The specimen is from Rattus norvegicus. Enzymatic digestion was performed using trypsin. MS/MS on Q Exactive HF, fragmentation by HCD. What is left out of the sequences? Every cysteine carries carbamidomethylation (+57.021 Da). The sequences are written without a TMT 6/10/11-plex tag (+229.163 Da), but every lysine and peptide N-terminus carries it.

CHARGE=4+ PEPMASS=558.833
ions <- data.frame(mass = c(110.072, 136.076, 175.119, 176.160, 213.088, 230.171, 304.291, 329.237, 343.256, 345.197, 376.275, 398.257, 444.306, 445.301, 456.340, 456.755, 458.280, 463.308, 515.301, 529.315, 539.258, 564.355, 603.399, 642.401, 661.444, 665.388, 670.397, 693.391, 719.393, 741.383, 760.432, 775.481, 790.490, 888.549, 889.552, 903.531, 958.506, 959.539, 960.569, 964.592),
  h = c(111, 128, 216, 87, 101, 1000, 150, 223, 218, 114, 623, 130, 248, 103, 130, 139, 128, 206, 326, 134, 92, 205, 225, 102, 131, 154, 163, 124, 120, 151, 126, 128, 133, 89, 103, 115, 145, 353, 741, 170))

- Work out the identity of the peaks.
  230.17 -> cleaved tag; 376.28 -> y1; 444.31 -> b2; 343.26 -> b1; 463.31 -> y2; 564.36 -> y3; 670.40 -> b4; 665.39 -> b8^2; 693.39 -> y4; 903.53 -> y6; 445.30 -> y2-H2O; 642.40 -> a4

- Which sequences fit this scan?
  LTPESQSKPLETSK
Probability correct: 99%